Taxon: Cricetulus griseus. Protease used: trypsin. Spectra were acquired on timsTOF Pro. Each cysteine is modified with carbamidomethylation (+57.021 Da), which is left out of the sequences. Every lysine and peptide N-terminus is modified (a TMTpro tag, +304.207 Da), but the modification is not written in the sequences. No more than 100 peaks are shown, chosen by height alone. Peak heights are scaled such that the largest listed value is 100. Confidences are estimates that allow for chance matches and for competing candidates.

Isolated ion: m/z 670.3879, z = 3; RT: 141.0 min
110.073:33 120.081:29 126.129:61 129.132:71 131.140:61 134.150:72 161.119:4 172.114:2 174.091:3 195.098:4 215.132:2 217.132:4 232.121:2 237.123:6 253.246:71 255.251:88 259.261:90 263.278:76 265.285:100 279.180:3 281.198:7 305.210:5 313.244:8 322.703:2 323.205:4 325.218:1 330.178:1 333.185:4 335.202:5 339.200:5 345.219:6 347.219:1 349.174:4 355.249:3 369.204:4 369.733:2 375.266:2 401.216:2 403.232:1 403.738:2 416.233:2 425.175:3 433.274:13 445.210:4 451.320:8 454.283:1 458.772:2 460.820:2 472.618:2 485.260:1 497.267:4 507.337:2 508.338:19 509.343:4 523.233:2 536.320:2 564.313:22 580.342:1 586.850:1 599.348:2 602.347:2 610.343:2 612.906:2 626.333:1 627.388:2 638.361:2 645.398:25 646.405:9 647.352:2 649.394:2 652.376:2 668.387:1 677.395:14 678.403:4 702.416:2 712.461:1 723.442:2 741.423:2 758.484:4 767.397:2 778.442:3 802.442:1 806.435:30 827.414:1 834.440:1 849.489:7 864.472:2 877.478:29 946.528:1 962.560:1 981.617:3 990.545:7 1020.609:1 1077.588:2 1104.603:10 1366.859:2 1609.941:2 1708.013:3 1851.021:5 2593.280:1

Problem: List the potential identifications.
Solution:
- QMLEALNFLHGK - 99%

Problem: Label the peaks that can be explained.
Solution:
mz,ion
134.150,reporter ion
129.132,reporter ion
126.129,reporter ion
131.140,reporter ion
110.073,H immonium
806.435,b4
120.081,F immonium
877.478,b5
645.398,y3
564.313,b2
508.338,y2
677.395,b3
433.274,b1
1104.603,b7
646.405,y3 13C
451.320,y1
990.545,b6
678.403,b3 13C
445.210,internal-MLEA
323.205,y3++
758.484,y4
509.343,y2 13C
778.442,a4
536.320,a2
649.394,a3
627.388,y3-H2O
962.560,a6

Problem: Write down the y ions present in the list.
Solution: y1, y2, y3 and y4.

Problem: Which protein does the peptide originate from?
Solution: non-specific serine/threonine protein kinase (I79_007123, G3H9P3), residues 140 to 151 (other genes whose proteins hold it: 2).